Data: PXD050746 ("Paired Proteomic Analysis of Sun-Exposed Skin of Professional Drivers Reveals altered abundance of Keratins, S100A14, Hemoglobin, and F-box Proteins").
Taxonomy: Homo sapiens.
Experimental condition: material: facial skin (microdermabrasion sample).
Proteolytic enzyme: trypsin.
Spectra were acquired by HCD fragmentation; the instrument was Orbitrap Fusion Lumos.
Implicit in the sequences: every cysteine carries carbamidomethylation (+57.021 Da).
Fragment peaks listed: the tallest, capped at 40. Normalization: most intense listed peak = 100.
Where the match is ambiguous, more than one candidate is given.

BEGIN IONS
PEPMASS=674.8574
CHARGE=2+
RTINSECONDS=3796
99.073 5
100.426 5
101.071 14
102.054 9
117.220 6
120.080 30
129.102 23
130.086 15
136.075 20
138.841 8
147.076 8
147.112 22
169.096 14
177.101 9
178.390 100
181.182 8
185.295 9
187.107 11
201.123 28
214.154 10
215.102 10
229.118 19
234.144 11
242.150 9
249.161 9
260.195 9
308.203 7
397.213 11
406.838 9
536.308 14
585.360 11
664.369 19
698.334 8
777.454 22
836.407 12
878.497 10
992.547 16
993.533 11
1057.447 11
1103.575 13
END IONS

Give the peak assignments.
m/z 147.112: y1
m/z 260.195: y2
m/z 536.308: y4
m/z 664.369: y5
m/z 777.454: y6
m/z 878.497: y7
m/z 992.547: y8
m/z 229.118: b2
m/z 129.102: y1-H2O
m/z 130.086: y1-NH3
m/z 1103.575: y9-NH3
m/z 201.123: a2
m/z 101.071: Imm-Q
m/z 102.054: Imm-E
m/z 120.080: Imm-F

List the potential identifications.
  VEQNTLQEFLK - 0.99

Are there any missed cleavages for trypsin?
Count: 0.

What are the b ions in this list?
b2.

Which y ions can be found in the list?
y1, y2, y4, y5, y6, y7 and y8.

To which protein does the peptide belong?
SH3 domain-binding glutamic acid-rich-like protein 3 (SH3BGRL3, Q9H299), residues 81 to 91.